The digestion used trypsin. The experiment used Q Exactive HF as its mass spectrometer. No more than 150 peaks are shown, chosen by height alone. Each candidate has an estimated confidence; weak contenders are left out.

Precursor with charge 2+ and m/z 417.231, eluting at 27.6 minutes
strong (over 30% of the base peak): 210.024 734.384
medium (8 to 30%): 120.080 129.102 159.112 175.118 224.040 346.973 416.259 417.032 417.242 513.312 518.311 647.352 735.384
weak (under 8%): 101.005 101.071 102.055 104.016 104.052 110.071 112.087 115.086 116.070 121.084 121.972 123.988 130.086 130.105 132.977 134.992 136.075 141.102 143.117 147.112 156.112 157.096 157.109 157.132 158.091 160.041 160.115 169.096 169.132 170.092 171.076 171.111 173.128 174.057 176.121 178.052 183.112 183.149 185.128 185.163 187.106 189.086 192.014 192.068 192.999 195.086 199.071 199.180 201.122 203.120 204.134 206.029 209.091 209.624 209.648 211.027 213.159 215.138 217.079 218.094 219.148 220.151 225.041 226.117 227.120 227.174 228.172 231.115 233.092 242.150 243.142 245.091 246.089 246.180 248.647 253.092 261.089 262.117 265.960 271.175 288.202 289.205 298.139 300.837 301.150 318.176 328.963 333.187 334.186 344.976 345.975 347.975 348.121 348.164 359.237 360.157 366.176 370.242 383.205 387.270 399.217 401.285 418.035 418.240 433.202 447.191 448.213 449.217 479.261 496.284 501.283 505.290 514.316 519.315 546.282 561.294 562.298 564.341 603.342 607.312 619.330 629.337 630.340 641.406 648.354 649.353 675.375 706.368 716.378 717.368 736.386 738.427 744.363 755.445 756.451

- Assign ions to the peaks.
  175.118 y1 | 288.202 y2 | 387.270 y3 | 518.311 y4 | 647.352 y5 | 734.384 y6 | 187.106 b2 | 447.191 b4 | 157.109 y1-18 | 158.091 y1-17 | 271.175 y2-17 | 370.242 y3-17 | 501.283 y4-17 | 629.337 y5-18 | 716.378 y6-18 | 169.096 b2-18 | 298.139 b3-18 | 159.112 a2 | 348.121 internal SEM | 360.157 internal EMV | 102.055 imm. E | 104.052 imm. M | 112.087 imm. R-17 | 160.115 a2 isotope | 176.121 y1 isotope | 289.205 y2 isotope | 519.315 y4 isotope | 630.340 y5-18 isotope | 648.354 y5 isotope | 649.353 y5 2nd isotope | 735.384 y6 isotope | 736.386 y6 2nd isotope

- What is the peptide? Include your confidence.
  VSEMVLR [99%]
Probably co-isolated: VFNMNKPGALR (3+, m/z 416.23): 359.237 y3 | 416.259 y4 | 513.312 y5 | 641.406 y6 | 755.445 y7